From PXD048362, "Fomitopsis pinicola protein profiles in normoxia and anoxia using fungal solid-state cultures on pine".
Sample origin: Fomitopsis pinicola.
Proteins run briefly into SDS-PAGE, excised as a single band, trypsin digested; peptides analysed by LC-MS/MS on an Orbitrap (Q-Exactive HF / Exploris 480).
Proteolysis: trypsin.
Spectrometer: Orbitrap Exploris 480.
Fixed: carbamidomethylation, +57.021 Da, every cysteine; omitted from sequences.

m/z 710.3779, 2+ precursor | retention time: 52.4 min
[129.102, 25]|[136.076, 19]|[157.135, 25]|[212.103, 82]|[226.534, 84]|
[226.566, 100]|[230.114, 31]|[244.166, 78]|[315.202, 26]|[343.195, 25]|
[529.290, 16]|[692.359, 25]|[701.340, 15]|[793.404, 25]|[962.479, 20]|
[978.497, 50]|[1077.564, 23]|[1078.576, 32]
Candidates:
  ASAIVNATYGLDPK [secure]
Formula: C63H102N16O21
Calculated monoisotopic mass: 1418.7405 Da
Intensity explained: 61%
Bond coverage: 7 of 13
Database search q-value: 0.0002
Source protein: fumarate hydratase (FOMPIDRAFT_1021913, S8EGJ3)
Residues: 58-71
Observed mass: 1418.741 Da
Residues whose order the peaks leave open: A1-A3, N6-A7, G10-D12, P13-K14
What each peak is:
* 129.102 = y1-18
* 136.076 = imm Y
* 212.103 = b3-18
* 230.114 = b3
* 244.166 = y2
* 315.202 = a4
* 343.195 = b4
* 529.290 = y5
* 692.359 = y6
* 793.404 = y7
* 978.497 = y9
* 1077.564 = y10